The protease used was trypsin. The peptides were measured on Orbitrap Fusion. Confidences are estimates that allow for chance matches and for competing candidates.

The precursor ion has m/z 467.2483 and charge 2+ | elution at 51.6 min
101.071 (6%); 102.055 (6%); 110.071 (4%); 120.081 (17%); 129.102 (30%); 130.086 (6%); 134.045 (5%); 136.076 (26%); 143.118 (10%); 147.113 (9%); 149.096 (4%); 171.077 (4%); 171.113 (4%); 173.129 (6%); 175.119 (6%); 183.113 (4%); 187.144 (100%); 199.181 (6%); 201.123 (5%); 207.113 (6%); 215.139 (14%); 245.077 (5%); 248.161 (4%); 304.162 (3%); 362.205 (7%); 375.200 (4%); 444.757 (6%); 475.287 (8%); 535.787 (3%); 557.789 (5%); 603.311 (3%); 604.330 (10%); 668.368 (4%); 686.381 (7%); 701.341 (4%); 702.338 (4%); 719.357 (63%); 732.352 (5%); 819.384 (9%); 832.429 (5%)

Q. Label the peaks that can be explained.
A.
y1+ +K	147.113
y2+ +T	248.161
y3+ +N	362.205
y4+ +L	475.287
y5+ +E	604.330
y6+ +D	719.357
b2+ +TL	215.139
y1-H2O+	129.102
y1-NH3+	130.086
y6-H2O+	701.341
a2+	187.144
DE internal	245.077
imm. E	102.055

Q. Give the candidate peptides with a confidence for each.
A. TLDELNTK (very high)

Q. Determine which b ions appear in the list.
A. b2.